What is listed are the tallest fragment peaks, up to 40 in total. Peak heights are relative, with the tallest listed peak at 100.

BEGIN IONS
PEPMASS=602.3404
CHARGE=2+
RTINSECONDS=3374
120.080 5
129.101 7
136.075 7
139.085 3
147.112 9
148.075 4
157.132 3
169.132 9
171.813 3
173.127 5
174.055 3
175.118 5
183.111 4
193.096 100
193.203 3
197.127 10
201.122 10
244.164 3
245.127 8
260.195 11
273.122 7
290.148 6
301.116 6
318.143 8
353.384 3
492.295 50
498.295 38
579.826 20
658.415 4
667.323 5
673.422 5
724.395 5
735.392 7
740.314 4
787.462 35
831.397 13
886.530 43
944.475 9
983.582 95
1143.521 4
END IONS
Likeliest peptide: (+57.02)-YPVNSVNILK
Estimated confidence: 0.75
Assigned peaks:
ion	m/z
y1-18	129.101
Imm-Y	136.075
y1	147.112
internal PV-28	169.132
a1	193.096
internal PV	197.127
y2	260.195
a2	290.148
b2	318.143
y9(2+)	492.295
y6	673.422
y7	787.462
b7	831.397
y8	886.530
b8	944.475
y9	983.582

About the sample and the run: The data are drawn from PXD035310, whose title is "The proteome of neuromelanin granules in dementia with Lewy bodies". The sample comes from Homo sapiens. Exploratory study of the proteome of neuromelanin granules and the surrounding substantia nigra tissue, isolated by laser microdissection from post-mortem brains of dementia with Lewy bodies cases and healthy controls. Global label-free data-dependent proteomics was validated by targeted parallel reaction monitoring. The proteins underwent trypsin digestion. Instrument used: Orbitrap Fusion Lumos. Fragmentation used: HCD.